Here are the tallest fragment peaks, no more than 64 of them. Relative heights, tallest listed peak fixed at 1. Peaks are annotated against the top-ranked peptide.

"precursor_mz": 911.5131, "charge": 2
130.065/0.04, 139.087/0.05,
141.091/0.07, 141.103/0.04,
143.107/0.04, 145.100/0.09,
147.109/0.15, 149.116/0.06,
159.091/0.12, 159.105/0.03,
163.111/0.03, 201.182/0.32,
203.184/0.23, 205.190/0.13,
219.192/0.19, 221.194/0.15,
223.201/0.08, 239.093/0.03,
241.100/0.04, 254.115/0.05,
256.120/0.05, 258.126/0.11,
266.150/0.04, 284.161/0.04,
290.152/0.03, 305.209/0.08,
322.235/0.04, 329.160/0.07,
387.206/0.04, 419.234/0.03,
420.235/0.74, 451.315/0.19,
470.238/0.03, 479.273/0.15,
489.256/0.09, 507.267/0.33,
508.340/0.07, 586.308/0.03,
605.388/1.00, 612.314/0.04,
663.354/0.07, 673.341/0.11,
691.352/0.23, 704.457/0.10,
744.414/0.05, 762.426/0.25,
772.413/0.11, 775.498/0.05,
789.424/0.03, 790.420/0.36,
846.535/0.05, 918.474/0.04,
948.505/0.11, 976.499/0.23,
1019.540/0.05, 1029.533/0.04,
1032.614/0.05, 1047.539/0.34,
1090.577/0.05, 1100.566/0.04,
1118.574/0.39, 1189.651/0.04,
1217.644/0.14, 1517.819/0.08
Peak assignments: 451.315 y1 +K[iTRAQ8plex]; 508.340 y2 +G; 605.388 y3 +P; 704.457 y4 +V; 775.498 y5 +A; 846.535 y6 +A; 1032.614 y7 +W; 420.235 b1 +[iTRAQ8plex]-D; 507.267 b2 +S; 691.352 b4 +PS; 790.420 b5 +V; 976.499 b6 +W; 1047.539 b7 +A; 1118.574 b8 +A; 1217.644 b9 +V; 489.256 b2-H2O; 586.308 b3-H2O; 673.341 b4-H2O; 772.413 b5-H2O; 1029.533 b7-H2O; 1100.566 b8-H2O; 479.273 a2; 663.354 a4; 762.426 a5; 948.505 a6; 1019.540 a7; 1090.577 a8; 1189.651 a9; 266.150 internal PSV-H2O; 284.161 internal PSV; 329.160 internal WAA; 470.238 internal PSVW; 612.314 internal PSVWAA; 159.091 imm(W); 305.209 cleaved tag
Proposed peptide: [iTRAQ8plex]-DSPSVWAAVPGK[iTRAQ8plex], probability 0.99
Molecular formula: C69[13C]14H132N20[15N]2O23
Mass error: -7.1 ppm
Cleavages seen: 10 of 11
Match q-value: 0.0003

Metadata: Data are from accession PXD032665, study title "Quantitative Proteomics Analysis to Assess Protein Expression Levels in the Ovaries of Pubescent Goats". The sample comes from Capra hircus. Conditions of this sample: strain: Anhui white goat; material: ovary; itraq mix: prepubertal and pubertal ovaries. Enzymatic digestion was performed using trypsin. The instrument used was Q Exactive HF.